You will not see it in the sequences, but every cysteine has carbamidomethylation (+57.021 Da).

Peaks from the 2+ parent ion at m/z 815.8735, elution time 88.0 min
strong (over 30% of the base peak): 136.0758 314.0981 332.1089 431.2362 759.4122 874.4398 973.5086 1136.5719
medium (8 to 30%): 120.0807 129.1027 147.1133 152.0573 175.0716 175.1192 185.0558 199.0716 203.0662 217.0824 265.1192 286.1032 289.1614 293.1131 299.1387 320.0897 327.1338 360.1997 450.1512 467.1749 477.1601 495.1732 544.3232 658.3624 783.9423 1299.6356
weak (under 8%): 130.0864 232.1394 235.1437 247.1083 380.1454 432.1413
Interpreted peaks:
175.1192 y1
232.1394 y2
289.1614 y3
360.1997 y4
431.2362 y5
544.3232 y6
658.3624 y7
759.4122 y8
874.4398 y9
973.5086 y10
1136.5719 y11
1299.6356 y12
203.0662 b2
332.1089 b3
495.1732 b4
185.0558 b2-H2O
314.0981 b3-H2O
477.1601 b4-H2O
175.0716 a2
467.1749 a4
199.0716 int SE-H2O
217.0824 int SE
265.1192 int EY-CO
293.1131 int EY
299.1387 int YY-CO
327.1338 int YY
380.1454 int SEY
136.0758 immonium Y
Candidates:
1) DSEYYVDTNIAAGGR 0.99
Modifications: none
Monoisotopic mass: 1629.7271 Da
Mass error: +3.3 ppm
Matched intensity: 89%
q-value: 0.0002
From protein: Apyrase apy-1 (apy-1, Q19202)
Position in protein: 100-114
Protein's organism: Caenorhabditis elegans
Neutral mass: 1629.732 Da

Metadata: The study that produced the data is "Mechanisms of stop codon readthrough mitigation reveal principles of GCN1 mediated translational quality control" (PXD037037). The study's record names Caenorhabditis elegans and Homo sapiens. Cleavage enzyme: trypsin. Run on Q Exactive HF, fragmented with HCD.